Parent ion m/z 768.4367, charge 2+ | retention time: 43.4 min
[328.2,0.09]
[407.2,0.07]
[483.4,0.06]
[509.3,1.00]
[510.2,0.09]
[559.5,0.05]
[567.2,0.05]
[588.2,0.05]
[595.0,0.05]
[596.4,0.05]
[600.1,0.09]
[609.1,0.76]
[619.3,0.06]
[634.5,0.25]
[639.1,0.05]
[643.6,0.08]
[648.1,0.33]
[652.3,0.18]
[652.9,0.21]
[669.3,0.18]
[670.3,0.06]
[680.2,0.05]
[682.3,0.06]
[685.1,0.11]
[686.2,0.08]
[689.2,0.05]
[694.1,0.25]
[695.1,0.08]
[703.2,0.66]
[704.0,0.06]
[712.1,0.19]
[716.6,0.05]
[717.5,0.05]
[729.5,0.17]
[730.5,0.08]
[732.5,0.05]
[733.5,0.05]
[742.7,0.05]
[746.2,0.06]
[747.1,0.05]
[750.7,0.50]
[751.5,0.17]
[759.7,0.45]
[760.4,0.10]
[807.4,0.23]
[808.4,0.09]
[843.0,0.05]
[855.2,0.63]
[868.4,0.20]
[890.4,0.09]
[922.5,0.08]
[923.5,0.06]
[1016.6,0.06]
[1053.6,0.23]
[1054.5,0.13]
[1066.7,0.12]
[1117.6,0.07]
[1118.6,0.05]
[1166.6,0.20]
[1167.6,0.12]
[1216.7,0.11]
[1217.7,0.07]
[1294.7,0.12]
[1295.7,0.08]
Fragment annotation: 483.4 [b(4)], 509.3 [b(8) 2+], 596.4 [b(5)-H2O], 609.1 [b(10) 2+], 648.1 [y(11) 2+], 703.2 [b(12) 2+ or y(12)-H2O 2+], 712.1 [y(12) 2+], 729.5 [b(6)], 730.5 [b(6) 13C], 759.7 [precursor-H2O 2+], 807.4 [y(7)], 808.4 [y(7) 13C], 922.5 [y(8)], 923.5 [y(8) 13C], 1016.6 [b(8)], 1053.6 [y(9)], 1054.5 [y(9) 13C], 1117.6 [b(9)], 1118.6 [b(9) 13C], 1166.6 [y(10)], 1167.6 [y(10) 13C], 1216.7 [b(10)], 1217.7 [b(10) 13C], 1294.7 [y(11)], 1295.7 [y(11) 13C]
Best candidate: LKKIMDRMTVSTL
Est. probability: 99%
Chemical formula: C66H122N18O19S2; Precursor mass error: +0.9 ppm; Matched intensity: 55%; Backbone bonds with an ion: 9 of 12; Source protein: Protein AMBP (AMBP, P02760); Protein positions: 56-68; Taxon: Homo sapiens; Observed mass: 1534.859 Da; Residues the ladder does not order: R7-M8, S11-L13

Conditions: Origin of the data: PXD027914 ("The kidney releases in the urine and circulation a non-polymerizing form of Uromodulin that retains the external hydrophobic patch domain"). The sample was prepared from Homo sapiens. Experimental condition: method: Orbitrap Fusion Lumos, chymotrypsin digest, CID. Cleavage enzyme: chymotrypsin. The fragmentation method was CID. MS2 resolution: low (0.5 m/z tolerance).